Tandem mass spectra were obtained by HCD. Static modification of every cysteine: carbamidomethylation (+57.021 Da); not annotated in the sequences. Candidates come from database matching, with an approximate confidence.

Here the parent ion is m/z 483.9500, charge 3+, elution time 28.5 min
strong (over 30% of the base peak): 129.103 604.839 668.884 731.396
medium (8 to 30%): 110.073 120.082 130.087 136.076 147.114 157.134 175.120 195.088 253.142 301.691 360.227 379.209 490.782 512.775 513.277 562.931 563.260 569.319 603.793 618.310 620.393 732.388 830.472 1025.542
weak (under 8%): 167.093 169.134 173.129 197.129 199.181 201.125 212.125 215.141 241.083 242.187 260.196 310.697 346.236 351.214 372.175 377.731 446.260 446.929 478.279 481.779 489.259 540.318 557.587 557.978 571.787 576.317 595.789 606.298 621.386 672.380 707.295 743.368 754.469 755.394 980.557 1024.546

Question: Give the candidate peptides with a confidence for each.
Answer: IKAIGHVIEEGGVK [probable, 90%]

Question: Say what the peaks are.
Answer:
y1: 147.114
y4: 360.227
y6: 618.310
y7: 731.396
y8: 830.472
y10: 1024.546
y10++: 512.775
y11++: 569.319
y12++: 604.839
y13++: 668.884
y13+++: 446.260
b2: 242.187
b6: 620.393
b6++: 310.697
y1-H2O: 129.103
y1-NH3: 130.087
b6-H2O++: 301.691
parent-NH3+++: 478.279
int. GH-CO: 167.093
int. GH: 195.088
int. IEE: 372.175
int. AIGH: 379.209
immonium H: 110.073
y10++ isotope: 513.277